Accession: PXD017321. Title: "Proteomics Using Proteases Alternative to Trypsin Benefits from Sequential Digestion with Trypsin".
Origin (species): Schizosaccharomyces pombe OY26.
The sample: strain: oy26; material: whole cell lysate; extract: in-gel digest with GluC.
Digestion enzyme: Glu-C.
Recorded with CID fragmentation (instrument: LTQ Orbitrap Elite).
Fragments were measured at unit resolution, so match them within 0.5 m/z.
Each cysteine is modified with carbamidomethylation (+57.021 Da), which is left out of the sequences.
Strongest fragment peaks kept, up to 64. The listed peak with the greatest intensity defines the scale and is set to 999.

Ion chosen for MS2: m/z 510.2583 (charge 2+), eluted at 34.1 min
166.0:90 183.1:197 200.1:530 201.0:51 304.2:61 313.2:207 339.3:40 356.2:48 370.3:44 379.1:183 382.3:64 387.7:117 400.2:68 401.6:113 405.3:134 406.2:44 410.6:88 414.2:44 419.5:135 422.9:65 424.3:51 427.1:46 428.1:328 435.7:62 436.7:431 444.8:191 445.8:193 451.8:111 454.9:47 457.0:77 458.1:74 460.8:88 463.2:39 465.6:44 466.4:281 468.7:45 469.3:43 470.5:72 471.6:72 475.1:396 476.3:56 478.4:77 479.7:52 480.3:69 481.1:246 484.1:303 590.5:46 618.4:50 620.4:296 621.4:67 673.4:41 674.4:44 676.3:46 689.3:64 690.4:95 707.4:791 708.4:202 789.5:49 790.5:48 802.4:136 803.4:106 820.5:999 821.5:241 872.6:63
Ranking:
1) AQLSNTTRE (confidence 0.99)
Modifications: none
Molecular formula: C40H70N14O17
Theoretical neutral mass: 1018.5043 Da
Precursor error: -2.2 ppm
Intensity explained: 51%
Bonds covered: 7 of 8
Taxon: Schizosaccharomyces pombe
Precursor neutral mass: 1018.502 Da
Residues the ladder does not order: N5-T6
Explained peaks:
y2 304.2
y3 405.3
y5 620.4
y6 707.4
y7 820.5
y8^2 475.1
b2 200.1
b3 313.2
b4 400.2
b8 872.6
y6-H2O 689.3
y6-NH3 690.4
y7-H2O 802.4
b2-NH3 183.1
b4-H2O 382.3
y3 isotope 406.2
y5 isotope 621.4
y6 isotope 708.4
y7 isotope 821.5